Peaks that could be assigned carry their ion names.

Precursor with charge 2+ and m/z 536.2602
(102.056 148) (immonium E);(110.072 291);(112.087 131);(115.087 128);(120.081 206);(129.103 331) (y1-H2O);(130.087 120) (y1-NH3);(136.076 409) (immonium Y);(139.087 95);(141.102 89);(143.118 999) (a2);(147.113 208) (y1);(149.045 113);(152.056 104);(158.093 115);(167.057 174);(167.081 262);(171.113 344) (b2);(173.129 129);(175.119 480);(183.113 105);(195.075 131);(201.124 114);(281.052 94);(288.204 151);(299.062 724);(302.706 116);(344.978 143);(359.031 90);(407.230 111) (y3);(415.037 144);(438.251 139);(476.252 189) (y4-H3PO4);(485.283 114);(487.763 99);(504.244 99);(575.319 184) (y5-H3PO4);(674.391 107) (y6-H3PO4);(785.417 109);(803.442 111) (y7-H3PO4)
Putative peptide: GLEVVS(+79.97)PYK 0.99
Modified residues: phosphorylation on S6
Formula: C46H75N10O17P
Error: +0.9 ppm
Share of listed intensity explained: 41%
Backbone bonds with an ion: 3 of 8
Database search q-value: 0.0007
Precursor neutral mass: 1070.506 Da

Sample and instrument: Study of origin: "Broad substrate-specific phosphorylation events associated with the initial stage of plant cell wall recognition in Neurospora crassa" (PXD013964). Sample from Neurospora crassa. Experimental condition: strain: FGSC 2489; genotype: wild type; medium: Vogel's salts, pre-grown on 2% sucrose; treatment: D-galacturonic acid + L-rhamnose; dose: 1 mM each; time: 2 minute; extract: IMAC phosphopeptide enrichment. The protease used was trypsin. Tandem mass spectra were obtained on Q Exactive.